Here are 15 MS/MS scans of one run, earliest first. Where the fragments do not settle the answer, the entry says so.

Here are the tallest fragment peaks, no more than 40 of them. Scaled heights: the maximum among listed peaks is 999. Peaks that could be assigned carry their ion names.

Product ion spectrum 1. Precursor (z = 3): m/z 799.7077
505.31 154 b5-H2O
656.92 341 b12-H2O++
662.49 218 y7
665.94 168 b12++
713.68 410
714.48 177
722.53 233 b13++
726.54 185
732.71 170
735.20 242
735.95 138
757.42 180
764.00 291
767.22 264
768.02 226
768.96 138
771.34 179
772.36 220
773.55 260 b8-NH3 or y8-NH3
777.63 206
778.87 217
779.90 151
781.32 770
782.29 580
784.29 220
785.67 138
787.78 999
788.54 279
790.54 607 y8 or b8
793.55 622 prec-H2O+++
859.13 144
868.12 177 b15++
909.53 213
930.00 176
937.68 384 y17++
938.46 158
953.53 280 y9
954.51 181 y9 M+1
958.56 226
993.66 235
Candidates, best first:
* EAGHQGPLHQC(+57.02)DIYQSTQAGAK with an M+1 precursor [moderate]

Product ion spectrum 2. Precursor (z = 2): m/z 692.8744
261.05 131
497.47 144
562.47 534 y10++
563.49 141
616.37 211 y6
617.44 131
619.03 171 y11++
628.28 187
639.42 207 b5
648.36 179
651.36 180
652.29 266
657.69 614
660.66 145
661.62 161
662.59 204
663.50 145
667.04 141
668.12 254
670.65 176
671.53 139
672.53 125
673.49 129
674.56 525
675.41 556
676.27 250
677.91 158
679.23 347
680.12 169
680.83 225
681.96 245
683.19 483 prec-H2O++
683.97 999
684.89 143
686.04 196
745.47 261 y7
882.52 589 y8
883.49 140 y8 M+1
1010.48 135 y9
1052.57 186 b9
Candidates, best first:
* FLLQHEANVNAK with an M+1 precursor [very strong]
Elemental formula: C62H98N18O18
Theoretical neutral mass: 1382.7306 Da
Intensity explained: 28%
Taxon: Equus caballus

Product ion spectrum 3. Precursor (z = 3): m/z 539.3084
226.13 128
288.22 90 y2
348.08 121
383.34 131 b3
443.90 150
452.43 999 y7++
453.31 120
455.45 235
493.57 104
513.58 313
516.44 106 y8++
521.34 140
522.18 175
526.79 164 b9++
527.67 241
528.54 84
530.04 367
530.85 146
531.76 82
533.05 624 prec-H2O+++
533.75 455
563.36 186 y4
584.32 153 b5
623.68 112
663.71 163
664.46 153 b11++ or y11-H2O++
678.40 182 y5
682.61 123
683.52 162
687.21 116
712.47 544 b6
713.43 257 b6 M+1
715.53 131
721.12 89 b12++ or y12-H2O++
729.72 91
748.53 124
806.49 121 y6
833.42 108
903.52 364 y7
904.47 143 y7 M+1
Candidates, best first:
* RILSNKPQDFQIR with an M+1 precursor [very strong]
Elemental formula: C71H119N23O20
Theoretical neutral mass: 1613.9002 Da
Intensity explained: 52%
Taxon: Equus caballus

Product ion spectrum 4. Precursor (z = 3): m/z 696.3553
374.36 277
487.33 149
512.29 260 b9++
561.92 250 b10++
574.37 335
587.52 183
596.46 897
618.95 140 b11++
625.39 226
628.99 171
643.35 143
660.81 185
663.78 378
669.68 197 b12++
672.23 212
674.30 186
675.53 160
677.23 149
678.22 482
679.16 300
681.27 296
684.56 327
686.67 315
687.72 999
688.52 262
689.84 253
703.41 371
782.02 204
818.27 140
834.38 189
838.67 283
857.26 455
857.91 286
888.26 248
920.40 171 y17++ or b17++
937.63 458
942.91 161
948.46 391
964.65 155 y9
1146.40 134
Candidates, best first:
* VM(+15.99)PHTEAQIVNTETGTLTK with an M+1 precursor [weak]

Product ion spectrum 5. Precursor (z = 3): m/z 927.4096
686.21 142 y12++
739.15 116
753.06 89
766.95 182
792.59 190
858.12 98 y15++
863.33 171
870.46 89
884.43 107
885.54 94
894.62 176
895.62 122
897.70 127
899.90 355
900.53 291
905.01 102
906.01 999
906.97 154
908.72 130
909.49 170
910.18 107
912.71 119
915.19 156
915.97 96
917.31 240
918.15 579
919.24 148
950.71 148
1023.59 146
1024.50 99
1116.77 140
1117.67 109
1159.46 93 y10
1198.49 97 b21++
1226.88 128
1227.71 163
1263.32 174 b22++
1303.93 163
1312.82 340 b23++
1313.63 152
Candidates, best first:
* EM(+15.99)NSC(+57.02)LKADDLDVLNSSEDRSEVH with an M+1 precursor [moderate]

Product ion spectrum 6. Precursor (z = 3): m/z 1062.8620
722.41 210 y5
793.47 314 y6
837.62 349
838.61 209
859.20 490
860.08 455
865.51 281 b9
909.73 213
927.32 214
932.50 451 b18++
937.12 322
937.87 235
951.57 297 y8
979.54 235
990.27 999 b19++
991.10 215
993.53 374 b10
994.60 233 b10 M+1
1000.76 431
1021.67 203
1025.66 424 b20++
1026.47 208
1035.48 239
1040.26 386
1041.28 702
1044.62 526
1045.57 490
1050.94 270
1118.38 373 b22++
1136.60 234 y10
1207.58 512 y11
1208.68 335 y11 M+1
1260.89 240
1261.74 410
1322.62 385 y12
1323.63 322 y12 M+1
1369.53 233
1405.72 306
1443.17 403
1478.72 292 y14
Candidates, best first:
* RQGGQAGPLQKEELQSGVDAANSAAQQYQR with an M+1 precursor [strong]
Elemental formula: C131H213N45O48
Theoretical neutral mass: 3184.5610 Da
Intensity explained: 43%
Taxon: Equus caballus

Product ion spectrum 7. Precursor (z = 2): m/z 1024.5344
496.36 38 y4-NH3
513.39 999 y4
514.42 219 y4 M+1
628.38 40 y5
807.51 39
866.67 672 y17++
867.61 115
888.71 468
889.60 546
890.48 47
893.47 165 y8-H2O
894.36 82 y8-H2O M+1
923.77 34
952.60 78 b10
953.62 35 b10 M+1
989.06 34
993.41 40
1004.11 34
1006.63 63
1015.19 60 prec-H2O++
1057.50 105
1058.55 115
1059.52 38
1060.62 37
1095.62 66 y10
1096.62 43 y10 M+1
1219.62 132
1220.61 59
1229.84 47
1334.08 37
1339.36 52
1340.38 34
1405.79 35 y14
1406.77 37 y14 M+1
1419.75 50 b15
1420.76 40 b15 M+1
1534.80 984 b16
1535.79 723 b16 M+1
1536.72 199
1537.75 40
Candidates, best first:
* SLDLGRGPGVPSGPEDPLQR with an M+1 precursor [strong]
Elemental formula: C87H143N27O30
Theoretical neutral mass: 2046.0494 Da
Intensity explained: 65%
Taxon: Equus caballus

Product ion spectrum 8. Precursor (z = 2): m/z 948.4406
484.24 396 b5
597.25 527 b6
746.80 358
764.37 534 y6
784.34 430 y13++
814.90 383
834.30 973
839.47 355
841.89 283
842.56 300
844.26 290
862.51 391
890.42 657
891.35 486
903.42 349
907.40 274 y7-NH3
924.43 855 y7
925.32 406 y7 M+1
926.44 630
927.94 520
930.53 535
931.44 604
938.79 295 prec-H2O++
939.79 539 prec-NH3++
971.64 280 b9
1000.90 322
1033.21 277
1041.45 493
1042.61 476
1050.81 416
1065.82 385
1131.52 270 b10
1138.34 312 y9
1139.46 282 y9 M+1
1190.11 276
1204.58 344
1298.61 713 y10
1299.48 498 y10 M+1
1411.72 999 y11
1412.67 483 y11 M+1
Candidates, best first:
* IDVGVIC(+57.02)DVC(+57.02)SC(+57.02)ELQK with an M+1 precursor [very strong]
Elemental formula: C77H131N21O28S3
Theoretical neutral mass: 1893.8635 Da
Intensity explained: 44%
Taxon: Equus caballus

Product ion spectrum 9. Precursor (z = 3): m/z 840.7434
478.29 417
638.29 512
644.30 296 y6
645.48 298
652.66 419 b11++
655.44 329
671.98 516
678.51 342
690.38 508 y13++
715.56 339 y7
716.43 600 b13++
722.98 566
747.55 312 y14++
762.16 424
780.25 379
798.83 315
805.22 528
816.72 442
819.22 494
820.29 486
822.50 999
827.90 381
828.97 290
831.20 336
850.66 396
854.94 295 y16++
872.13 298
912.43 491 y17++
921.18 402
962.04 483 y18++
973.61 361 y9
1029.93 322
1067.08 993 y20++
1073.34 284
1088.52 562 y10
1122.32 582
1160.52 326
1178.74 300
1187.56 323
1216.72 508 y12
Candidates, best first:
* EKEPIVDNTNYGADEEAAEALLK with an M+1 precursor [very strong]
Elemental formula: C108H171N27O42
Theoretical neutral mass: 2518.2075 Da
Intensity explained: 35%
Taxon: Equus caballus

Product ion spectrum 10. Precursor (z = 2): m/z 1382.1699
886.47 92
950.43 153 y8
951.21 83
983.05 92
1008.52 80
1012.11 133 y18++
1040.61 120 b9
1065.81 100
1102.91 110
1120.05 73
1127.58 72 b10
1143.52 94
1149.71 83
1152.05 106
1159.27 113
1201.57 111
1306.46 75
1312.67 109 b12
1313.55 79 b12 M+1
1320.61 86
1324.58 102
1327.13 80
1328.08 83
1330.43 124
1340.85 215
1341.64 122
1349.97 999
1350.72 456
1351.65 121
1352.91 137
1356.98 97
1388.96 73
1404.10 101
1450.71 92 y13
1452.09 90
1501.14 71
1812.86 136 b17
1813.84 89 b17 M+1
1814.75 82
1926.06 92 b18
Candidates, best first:
* IVALEVDHYSNAGNTLDLSEAIM(+15.99)DR with an M+1 precursor [strong]
Elemental formula: C117H188N32O43S
Theoretical neutral mass: 2761.3229 Da
Intensity explained: 20%
Taxon: Equus caballus

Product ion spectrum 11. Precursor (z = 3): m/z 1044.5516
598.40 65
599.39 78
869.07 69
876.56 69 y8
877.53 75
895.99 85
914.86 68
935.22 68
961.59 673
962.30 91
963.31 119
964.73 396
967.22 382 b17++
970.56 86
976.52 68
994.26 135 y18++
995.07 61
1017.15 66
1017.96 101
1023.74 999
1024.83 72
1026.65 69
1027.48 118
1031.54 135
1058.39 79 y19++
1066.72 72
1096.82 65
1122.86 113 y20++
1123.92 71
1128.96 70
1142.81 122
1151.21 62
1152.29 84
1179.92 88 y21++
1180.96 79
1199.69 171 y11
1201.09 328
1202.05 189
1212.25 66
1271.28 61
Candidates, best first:
* VM(+15.99)IGENIDEKPLPTLEHPIIPADYVAIK [weak]

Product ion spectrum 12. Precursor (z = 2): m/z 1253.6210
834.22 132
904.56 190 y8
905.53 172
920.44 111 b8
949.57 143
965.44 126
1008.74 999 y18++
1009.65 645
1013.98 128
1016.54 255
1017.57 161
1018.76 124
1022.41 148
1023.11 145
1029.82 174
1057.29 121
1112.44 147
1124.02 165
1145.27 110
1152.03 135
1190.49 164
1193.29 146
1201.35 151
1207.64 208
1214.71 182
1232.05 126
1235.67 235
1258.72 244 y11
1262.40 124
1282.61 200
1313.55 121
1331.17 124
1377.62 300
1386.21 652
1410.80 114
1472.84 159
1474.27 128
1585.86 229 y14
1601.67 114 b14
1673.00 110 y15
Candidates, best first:
* TNLC(+57.02)EQSSPDDKLITILC(+57.02)QAAK with an M+1 precursor [strong]
Elemental formula: C104H177N29O38S2
Theoretical neutral mass: 2504.2251 Da
Intensity explained: 24%

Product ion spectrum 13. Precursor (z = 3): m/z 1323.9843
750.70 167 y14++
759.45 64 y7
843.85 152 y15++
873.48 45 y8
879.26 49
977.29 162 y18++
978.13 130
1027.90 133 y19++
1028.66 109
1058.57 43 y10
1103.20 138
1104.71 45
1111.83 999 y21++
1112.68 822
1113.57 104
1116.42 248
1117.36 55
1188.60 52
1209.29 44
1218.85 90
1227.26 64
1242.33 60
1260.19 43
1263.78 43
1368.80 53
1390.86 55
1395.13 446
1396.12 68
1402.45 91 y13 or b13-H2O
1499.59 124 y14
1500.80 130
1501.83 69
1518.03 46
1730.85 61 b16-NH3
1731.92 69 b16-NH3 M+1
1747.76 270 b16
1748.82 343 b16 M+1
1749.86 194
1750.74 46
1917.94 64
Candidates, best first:
* LFATEATSDWLNANNVPATPVAWPSQEGQNPSLSSIR with an M+1 precursor [very weak]
* LFATEATSDWLNANNVPATPVAWPSQ(+0.98)EGQNPSLSSIR [very weak]
* LFATEATSDWLNANNVPATPVAWPSQEGQ(+0.98)NPSLSSIR [very weak]
* LFATEATSDWLNANNVPATPVAWPSQEGQN(+0.98)PSLSSIR [very weak]

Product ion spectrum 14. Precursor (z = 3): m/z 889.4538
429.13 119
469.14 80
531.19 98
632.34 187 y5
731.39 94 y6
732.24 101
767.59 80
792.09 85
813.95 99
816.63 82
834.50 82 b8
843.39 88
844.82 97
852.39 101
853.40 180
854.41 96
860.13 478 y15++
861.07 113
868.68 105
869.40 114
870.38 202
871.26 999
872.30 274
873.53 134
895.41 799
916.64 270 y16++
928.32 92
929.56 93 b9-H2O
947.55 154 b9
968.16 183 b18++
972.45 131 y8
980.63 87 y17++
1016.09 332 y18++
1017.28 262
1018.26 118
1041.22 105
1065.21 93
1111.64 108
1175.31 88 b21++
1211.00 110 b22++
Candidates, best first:
* SLAYTVAQLPC(+57.02)ASM(+15.99)ALQIVWEAAR with an M+1 precursor [moderate]
* SLAYTVAQLP(+15.99)C(+57.02)ASMALQIVWEAAR with an M+1 precursor [very weak]
The doubt is over which residue is modified.
Taxon: Equus caballus

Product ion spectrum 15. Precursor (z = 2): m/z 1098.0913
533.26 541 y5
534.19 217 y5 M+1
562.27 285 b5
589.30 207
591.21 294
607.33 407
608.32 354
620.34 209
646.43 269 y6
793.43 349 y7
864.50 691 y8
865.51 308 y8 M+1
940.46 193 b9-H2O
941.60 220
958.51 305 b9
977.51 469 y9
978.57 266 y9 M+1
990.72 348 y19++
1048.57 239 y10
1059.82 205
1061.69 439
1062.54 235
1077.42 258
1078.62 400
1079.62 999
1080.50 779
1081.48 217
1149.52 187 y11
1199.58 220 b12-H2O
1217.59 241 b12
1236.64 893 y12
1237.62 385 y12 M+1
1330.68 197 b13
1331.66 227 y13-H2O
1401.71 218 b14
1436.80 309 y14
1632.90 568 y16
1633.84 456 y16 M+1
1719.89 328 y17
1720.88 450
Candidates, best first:
* DVFISPVSISTALAM(+15.99)LSLGTR with an M+1 precursor [very strong]
Elemental formula: C97H164N24O31S
Theoretical neutral mass: 2193.1715 Da
Intensity explained: 61%
Taxon: Equus caballus

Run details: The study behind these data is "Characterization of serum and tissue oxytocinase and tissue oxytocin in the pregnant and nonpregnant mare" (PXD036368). Organism: Equus caballus. The proteins underwent trypsin digestion. Data were collected on Orbitrap Fusion. The fragment scans are low resolution (about ±0.5 m/z).